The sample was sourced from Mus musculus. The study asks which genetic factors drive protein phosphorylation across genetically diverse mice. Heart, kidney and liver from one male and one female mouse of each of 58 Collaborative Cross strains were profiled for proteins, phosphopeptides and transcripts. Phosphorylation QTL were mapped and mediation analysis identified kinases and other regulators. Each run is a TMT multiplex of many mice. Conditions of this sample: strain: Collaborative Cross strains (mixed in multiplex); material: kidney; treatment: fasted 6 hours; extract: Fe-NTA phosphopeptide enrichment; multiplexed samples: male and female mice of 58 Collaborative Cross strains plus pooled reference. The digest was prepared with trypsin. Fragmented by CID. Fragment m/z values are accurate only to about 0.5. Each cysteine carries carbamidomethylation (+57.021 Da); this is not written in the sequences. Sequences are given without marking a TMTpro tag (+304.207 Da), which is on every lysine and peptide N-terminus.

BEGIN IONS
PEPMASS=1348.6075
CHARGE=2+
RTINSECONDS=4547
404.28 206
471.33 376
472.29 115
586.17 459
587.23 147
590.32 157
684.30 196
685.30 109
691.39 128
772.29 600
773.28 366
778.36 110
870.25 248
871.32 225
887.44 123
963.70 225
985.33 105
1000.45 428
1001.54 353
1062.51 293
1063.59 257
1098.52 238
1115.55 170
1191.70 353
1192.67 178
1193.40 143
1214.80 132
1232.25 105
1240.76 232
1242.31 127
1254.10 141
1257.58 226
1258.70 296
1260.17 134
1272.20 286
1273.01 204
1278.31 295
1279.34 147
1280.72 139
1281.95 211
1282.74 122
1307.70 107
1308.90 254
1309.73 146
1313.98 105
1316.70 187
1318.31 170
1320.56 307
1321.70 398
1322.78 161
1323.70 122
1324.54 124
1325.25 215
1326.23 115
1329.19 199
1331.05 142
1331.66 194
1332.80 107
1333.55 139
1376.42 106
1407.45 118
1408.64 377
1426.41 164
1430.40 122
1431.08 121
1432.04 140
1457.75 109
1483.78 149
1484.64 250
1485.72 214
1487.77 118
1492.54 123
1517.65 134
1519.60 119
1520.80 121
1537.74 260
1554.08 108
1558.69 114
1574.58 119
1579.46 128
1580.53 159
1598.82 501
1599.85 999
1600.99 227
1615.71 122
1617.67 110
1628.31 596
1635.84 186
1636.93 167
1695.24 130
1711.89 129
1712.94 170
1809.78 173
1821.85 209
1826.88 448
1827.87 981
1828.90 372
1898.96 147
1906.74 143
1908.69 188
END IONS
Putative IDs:
  VWTSGQVEEYDLDADDINS[Phospho]R (0.99)
Modified residues: phosphorylation on S19 | Theoretical neutral mass: 2695.1975 Da | Intensity explained: 32% | Bond coverage: 12 of 19 | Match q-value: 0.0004 | Protein: Aquaporin-1 (Aqp1, Q02013) | Position in protein: 244-263 | Observed mass: 2695.200 Da
Peak labels: 404.28 (b1), 471.33 (y4-H3PO4), 472.29 (y4-H3PO4 13C), 586.17 (y5-H3PO4), 587.23 (y5-H3PO4 13C), 590.32 (b2), 684.30 (y5), 685.30 (y5 13C), 691.39 (b3), 772.29 (y7-H3PO4), 773.28 (y7-H3PO4 13C), 778.36 (b4), 870.25 (y7), 887.44 (y8-H3PO4), 985.33 (y8), 1000.45 (y9-H3PO4), 1062.51 (b7), 1098.52 (y9), 1115.55 (y10-H3PO4), 1191.70 (b8), 1192.67 (b8 13C), 1320.56 (b9), 1376.42 (y11), 1407.45 (y12-H3PO4), 1483.78 (b10), 1598.82 (b11), 1711.89 (b12), 1809.78 (b13-NH3), 1826.88 (b13)